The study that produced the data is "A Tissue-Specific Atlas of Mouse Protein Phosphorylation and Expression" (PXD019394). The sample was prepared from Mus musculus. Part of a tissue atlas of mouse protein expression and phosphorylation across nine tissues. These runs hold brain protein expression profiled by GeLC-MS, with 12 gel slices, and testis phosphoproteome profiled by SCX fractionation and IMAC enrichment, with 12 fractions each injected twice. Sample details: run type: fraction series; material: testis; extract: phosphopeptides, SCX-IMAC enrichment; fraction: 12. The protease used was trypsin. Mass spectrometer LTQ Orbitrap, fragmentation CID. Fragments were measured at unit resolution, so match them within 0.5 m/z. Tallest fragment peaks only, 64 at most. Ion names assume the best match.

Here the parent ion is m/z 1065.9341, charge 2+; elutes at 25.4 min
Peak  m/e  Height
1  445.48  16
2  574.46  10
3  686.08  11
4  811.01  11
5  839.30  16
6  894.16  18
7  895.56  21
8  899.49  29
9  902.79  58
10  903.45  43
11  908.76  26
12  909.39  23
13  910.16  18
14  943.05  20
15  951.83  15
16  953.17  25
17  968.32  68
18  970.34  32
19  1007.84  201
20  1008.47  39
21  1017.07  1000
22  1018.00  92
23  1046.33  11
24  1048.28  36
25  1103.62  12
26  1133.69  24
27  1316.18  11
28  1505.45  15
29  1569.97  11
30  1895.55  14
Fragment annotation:
m/z 1017.07: precursor-H3PO4²⁺
m/z 902.79: y16-H3PO4²⁺
m/z 908.76: b16-H3PO4²⁺
First choice: IDS(ph)DDDEEKEGDEEKVAK, 0.90
Mods: phosphorylation on S3 | Calculated monoisotopic mass: 2129.8525 Da | Intensity explained: 56% | Protein match: Protein IWS1 homolog (Iws1, Q8C1D8) | Position in protein: 319-336 | Species: Mus musculus | Observed mass: 2129.854 Da